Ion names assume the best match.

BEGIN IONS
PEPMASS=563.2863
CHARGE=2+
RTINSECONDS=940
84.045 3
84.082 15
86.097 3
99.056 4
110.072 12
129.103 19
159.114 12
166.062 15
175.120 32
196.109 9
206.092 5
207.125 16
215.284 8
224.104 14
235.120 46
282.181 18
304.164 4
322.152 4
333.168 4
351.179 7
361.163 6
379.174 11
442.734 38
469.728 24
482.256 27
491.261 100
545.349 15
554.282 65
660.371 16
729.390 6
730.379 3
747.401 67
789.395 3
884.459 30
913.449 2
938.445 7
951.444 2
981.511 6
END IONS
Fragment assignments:
175.120 y1 +R
304.164 y2 +E
660.371 y5 +DLK
747.401 y6 +S
884.459 y7 +H
442.734 y7^2+
981.511 y8 +P
491.261 y8^2+
379.174 b4
729.390 y6-18
730.379 y6-17
482.256 y8-18^2+
224.104 b3-18
361.163 b4-18
351.179 a4
554.282 precursor-18^2+
207.125 internal-PH-28
235.120 internal-PH
322.152 internal-SPH
84.045 E-18 immonium
84.082 K-17 immonium
86.097 L/I immonium
110.072 H immonium
Call: GSPHSDLKER
Chance of being right: 99%
Elemental formula: C46H76N16O17 | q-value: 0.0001 | Taxon: Mus musculus | Measured neutral mass: 1124.558 Da | Residues the ladder does not order: G1-S2, D6-K8

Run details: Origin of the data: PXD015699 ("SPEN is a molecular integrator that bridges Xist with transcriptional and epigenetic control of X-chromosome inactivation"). Species of origin: Mus musculus. The sample: material: nuclear extract; extract: GFP-trap immunoprecipitate. Proteins were proteolysed with trypsin. Mass spectrometer Q Exactive HF-X, fragmentation HCD.